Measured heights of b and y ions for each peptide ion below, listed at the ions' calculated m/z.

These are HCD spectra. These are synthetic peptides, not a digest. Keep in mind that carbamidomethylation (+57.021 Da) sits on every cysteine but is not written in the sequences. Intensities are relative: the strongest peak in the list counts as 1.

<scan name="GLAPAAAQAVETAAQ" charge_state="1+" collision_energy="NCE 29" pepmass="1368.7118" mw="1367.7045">
<mz>147.076 171.113 218.114 242.150 339.203 390.198 410.240 481.277 519.241 552.314 618.309 680.373 689.346 751.410 817.405 850.478 888.442 979.521 1080.568 1127.569 1151.605 1222.643</mz>
<RelativeIntensity>0.037 0.034 0.053 0.048 0.048 0.067 0.115 0.394 0.067 0.430 0.058 0.851 0.088 1.000 0.117 0.871 0.053 0.431 0.435 0.390 0.391 0.265</RelativeIntensity>
<annotation>"y1" "b2" "y2" "b3" "b4" "y4" "b5" "b6" "y5" "b7" "y6" "b8" "y7" "b9" "y8" "b10" "y9" "b11" "b12" "y12" "b13" "b14"</annotation>
</scan>

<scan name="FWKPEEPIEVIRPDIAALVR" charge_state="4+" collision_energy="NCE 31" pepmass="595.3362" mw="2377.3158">
<mz>175.119 274.187 334.155 344.676 387.271 409.198 427.758 457.724 458.309 462.250 505.809 514.266 521.319 529.346 559.303 562.351 578.787 611.885 639.698 642.430 676.406 682.397 688.345 732.948 744.423 781.475 817.388 845.996 854.509 868.954 910.517 914.441 959.044 961.015 1027.525 1156.567</mz>
<RelativeIntensity>0.046 0.014 0.105 0.003 0.025 0.024 0.005 0.209 0.042 0.013 0.020 0.008 0.113 0.028 0.014 0.118 0.005 0.277 0.025 0.044 1.000 0.093 0.024 0.185 0.007 0.196 0.115 0.019 0.037 0.007 0.010 0.014 0.095 0.005 0.015 0.006</RelativeIntensity>
<annotation>"y1" "y2" "b2" "b5^2+" "y3" "b6^2+" "y8^2+" "b7^2+" "y4" "b3" "y9^2+" "b8^2+" "y14^3+" "y5" "b4" "y10^2+" "b9^2+" "y11^2+" "y17^3+" "y6" "y12^2+" "y18^3+" "b5" "y13^2+" "y19^3+" "y14^2+" "b6" "y15^2+" "y8" "b14^2+" "y16^2+" "b7" "y17^2+" "b16^2+" "b8" "b9"</annotation>
</scan>

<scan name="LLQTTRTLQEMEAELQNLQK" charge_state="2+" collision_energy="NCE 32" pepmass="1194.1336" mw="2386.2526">
<mz>147.113 275.171 388.255 502.298 592.835 630.357 658.356 713.430 722.877 743.441 758.395 822.917 872.484 879.459 927.562 943.521 1000.510 1055.621 1057.052 1072.563 1121.081 1184.663 1315.704 1444.746 1515.784 1644.826 1757.910 1885.969</mz>
<RelativeIntensity>0.314 0.491 0.577 1.000 0.305 0.395 0.174 0.172 0.481 0.647 0.334 0.437 0.421 0.198 0.424 0.657 0.254 0.540 0.337 0.172 0.152 0.775 0.420 0.812 0.569 0.854 0.566 0.488</RelativeIntensity>
<annotation>"y1" "y2" "y3" "y4" "b10^2+" "y5" "b11^2+" "b6" "b12^2+" "y6" "b13^2+" "b14^2+" "y7" "b15^2+" "b8" "y8" "b17^2+" "b9" "b18^2+" "y9" "b19^2+" "b10" "b11" "b12" "b13" "b14" "b15" "b16"</annotation>
</scan>

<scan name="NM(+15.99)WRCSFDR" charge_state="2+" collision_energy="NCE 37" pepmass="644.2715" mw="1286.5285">
<mz>175.119 262.086 290.146 420.693 437.214 513.732 524.246 587.250 604.266 684.277 1113.424</mz>
<RelativeIntensity>1.000 0.082 0.055 0.041 0.069 0.158 0.147 0.029 0.305 0.353 0.053</RelativeIntensity>
<annotation>"y1" "b2" "y2" "y6^2+" "y3" "y7^2+" "y4" "y8^2+" "b4" "y5" "b8"</annotation>
</scan>

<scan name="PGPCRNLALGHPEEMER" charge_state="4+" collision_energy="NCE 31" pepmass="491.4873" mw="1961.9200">
<mz>155.081 175.119 284.637 304.162 341.658 391.870 395.674 398.200 433.719 435.202 464.203 467.235 490.261 492.714 518.771 549.256 564.245 571.272 584.774 587.301 603.623 622.630 641.316 693.287 790.340 795.393 866.430 979.514 984.420 1036.536</mz>
<RelativeIntensity>0.157 0.143 0.014 0.016 0.016 0.032 1.000 0.050 0.088 0.075 0.073 0.044 0.047 0.032 0.088 0.052 0.308 0.034 0.078 0.192 0.345 0.755 0.016 0.308 0.666 0.015 0.046 0.042 0.036 0.221</RelativeIntensity>
<annotation>"b2" "y1" "b5^2+" "y2" "b6^2+" "b11^3+" "y6^2+" "b7^2+" "b8^2+" "y3" "y7^2+" "b13^3+" "b9^2+" "y8^2+" "b10^2+" "y9^2+" "y4" "y14^3+" "y10^2+" "b11^2+" "y15^3+" "y16^3+" "y11^2+" "y5" "y6" "b7" "b8" "b9" "y8" "b10"</annotation>
</scan>

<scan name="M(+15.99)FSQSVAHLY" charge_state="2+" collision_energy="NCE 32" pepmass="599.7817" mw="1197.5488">
<mz>182.081 295.111 295.165 382.143 432.224 452.703 503.261 510.202 597.234 602.330 689.362 767.339 817.420 904.452 1051.521</mz>
<RelativeIntensity>0.542 0.827 0.323 0.259 0.624 0.225 0.383 0.031 0.029 0.152 0.514 0.103 0.191 1.000 0.203</RelativeIntensity>
<annotation>"y1" "b2" "y2" "b3" "y3" "b8^2+" "y4" "b4" "b5" "y5" "y6" "b7" "y7" "y8" "y9"</annotation>
</scan>